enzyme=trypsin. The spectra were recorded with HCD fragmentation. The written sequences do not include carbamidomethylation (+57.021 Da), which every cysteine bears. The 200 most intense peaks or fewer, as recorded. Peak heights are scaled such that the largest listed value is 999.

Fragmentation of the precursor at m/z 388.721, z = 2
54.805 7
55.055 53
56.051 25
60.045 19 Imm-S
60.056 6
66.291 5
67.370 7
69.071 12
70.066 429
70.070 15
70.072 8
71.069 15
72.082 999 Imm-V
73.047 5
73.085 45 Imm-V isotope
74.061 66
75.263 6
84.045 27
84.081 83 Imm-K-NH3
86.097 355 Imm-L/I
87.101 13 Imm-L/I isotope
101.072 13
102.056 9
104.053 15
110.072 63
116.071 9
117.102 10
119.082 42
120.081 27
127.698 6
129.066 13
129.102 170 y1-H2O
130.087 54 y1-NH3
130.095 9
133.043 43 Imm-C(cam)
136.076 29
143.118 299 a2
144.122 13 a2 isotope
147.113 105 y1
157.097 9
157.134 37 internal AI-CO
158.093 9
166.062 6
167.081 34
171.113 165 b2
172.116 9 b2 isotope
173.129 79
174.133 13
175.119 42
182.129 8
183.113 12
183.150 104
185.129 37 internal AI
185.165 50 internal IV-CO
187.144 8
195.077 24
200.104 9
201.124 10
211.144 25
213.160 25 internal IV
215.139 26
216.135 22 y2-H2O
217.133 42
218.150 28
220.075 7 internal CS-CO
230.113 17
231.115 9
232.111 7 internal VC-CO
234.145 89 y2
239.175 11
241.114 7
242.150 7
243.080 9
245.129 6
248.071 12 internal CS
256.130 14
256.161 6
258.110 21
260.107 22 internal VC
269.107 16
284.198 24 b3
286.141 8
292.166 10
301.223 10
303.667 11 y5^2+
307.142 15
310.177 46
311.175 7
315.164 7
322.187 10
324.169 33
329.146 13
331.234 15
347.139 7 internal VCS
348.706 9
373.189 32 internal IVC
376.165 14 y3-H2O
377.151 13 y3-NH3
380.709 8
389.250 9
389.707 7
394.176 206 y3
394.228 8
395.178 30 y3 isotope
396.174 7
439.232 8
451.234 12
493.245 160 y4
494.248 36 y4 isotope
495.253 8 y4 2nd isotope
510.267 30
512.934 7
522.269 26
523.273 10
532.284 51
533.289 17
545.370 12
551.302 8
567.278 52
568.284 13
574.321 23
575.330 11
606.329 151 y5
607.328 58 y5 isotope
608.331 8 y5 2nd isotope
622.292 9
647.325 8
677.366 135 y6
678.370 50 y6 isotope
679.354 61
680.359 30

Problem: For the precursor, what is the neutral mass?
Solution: From (m/z − 1.00728) × 2 we get 775.427 Da.

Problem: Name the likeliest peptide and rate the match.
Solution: VAIVCSK (prob. 0.99)

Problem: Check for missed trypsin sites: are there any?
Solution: None present.